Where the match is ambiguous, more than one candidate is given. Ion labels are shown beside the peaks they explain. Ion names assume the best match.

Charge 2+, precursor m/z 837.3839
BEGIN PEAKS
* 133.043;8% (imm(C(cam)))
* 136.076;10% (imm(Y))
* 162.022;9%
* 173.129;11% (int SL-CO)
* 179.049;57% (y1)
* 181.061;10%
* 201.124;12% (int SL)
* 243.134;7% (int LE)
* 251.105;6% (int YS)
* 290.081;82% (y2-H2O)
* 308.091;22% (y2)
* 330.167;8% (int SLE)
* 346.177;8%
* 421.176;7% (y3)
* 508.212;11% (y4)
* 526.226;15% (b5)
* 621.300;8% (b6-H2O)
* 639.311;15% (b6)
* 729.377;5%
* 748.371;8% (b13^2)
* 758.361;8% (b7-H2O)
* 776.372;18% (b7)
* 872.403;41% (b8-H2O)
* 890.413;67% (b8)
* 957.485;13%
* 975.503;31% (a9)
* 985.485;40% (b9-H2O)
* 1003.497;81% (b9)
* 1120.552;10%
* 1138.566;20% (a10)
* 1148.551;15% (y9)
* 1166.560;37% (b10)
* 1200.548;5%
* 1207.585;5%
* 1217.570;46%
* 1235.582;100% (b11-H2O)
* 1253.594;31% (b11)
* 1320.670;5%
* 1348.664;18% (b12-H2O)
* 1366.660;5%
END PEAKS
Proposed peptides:
#1 ETSHALHNLYSLEC(cam)	99%
Modified residues: carbamidomethylation on C14
Theoretical neutral mass: 1672.7515 Da
Share of listed intensity explained: 87%
Protein match: Pyruvate carboxylase (SMACR_05967, A0A8S8ZUM7)
Residues: 566-579
Taxon: Sordaria macrospora
Precursor neutral mass: 1672.753 Da
Specificity: one end was not made by the enzyme
Stretches of unproven order: E1-A5

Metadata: Species of origin: Sordaria macrospora. Conditions of this sample: material: mycelium; medium: Sordaria Westergaard's medium with 50 nM biotin and 40 mg/L arginine; time: 4 days growth; treatment: biotin boost 10 µM, 30 min; extract: biotin affinity purification (Strep-Tactin). Proteolysis was carried out with trypsin. Data were collected on Q Exactive HF. Note that fragments of known charge are reported as if singly charged.